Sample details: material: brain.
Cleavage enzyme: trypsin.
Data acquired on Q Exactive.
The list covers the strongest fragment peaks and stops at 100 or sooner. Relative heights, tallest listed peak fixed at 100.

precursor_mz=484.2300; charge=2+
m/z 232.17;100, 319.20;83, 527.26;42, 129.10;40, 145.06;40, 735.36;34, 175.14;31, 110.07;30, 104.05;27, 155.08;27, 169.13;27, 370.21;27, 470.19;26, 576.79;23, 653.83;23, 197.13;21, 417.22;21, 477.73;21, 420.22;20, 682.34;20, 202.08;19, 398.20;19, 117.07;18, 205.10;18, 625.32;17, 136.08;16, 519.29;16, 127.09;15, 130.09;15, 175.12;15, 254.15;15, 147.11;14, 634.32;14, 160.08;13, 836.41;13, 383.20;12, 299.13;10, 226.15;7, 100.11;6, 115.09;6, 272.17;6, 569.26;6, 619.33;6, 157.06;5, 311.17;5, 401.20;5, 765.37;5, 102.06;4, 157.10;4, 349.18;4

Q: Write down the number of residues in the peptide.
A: It has 9 residues.

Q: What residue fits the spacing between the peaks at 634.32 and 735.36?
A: Here the gap is 101.04, a match for threonine (T) with its residue mass of 101.05.

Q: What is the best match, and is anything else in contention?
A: MTTDVASSR
Confidence in the match: very high
Could also be: none found

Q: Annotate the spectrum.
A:
| m/z | ion |
|---|---|
| 735.36 | y7 |
| 104.05 | M immonium |
| 420.22 | y4 |
| 205.10 | a2 |
| 519.29 | y5 |
| 175.12 | y1 |
| 634.32 | y6 |
| 836.41 | y8 |
| 349.18 | y3 |